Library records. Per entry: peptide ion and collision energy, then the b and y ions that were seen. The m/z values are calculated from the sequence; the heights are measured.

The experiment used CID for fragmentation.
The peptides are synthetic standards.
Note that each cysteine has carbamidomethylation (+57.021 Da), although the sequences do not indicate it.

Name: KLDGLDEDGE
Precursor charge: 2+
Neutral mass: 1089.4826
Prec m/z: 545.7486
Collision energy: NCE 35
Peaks
962.395 (30) y9
943.437 (210) b9
886.415 (230) b8
849.311 (110) y8
771.388 (220) b7
734.284 (80) y7
677.262 (50) y6
642.346 (200) b6
564.178 (340) y5
527.319 (999) b5
472.222 (90) b9++
449.151 (100) y4
443.711 (50) b8++
414.235 (50) b4
386.198 (30) b7++
357.213 (110) b3
320.109 (80) y3
242.186 (50) b2
205.082 (70) y2
$$$$

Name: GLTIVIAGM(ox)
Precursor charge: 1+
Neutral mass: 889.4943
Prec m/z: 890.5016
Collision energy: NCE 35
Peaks
725.456 (999) b8
720.396 (50) y7
668.434 (559) b7
619.348 (60) y6
597.397 (450) b6
506.264 (180) y5
484.313 (240) b5
407.196 (280) y4
385.245 (50) b4
294.112 (30) y3
$$$$

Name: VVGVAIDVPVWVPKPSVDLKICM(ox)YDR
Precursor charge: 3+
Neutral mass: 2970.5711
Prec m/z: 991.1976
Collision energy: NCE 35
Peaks
1737.866 (30) y14
1512.719 (20) y12
1399.237 (30) b25++
1387.224 (180) y24++
1358.714 (10) y23++
1309.179 (450) y22++
1273.661 (250) y21++
1234.719 (20) b12
1217.119 (320) y20++
1159.605 (230) y19++
1135.651 (20) b11
1114.538 (50) y8
1110.071 (999) y18++
1012.011 (40) y16++
949.572 (10) b10
929.527 (20) b18++
918.971 (50) y15++
873.359 (60) y6
872.014 (10) b17++
869.437 (140) y14++
850.503 (20) b9
820.910 (10) y13++
760.275 (10) y5
756.863 (20) y12++
753.451 (60) b8
730.437 (10) b14++
708.336 (20) y11++
654.382 (70) b7
557.773 (20) y8++
539.355 (20) b6
426.271 (20) b5
355.234 (10) b4
$$$$

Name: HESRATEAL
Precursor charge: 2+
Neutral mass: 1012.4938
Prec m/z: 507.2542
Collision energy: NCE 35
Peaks
882.406 (80) b8
876.442 (300) y8
811.369 (90) b7
747.400 (480) y7
682.327 (30) b6
660.367 (30) y6
581.279 (20) b5
441.707 (999) b8++
433.229 (100) y4
406.188 (440) b7++
341.667 (50) b6++
332.182 (10) y3
267.109 (190) b2
203.139 (30) y2
$$$$

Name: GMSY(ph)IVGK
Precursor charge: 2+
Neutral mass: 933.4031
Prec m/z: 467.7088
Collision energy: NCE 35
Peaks
788.305 (110) b7
746.348 (999) y6
731.283 (160) b6
659.316 (110) y5
632.215 (50) b5
519.131 (30) b4
439.198 (190) y7++
416.287 (60) y4
373.678 (100) y6++
330.162 (10) y5++
303.203 (70) y3
276.101 (70) b3
204.134 (80) y2
189.069 (180) b2
147.113 (30) y1
$$$$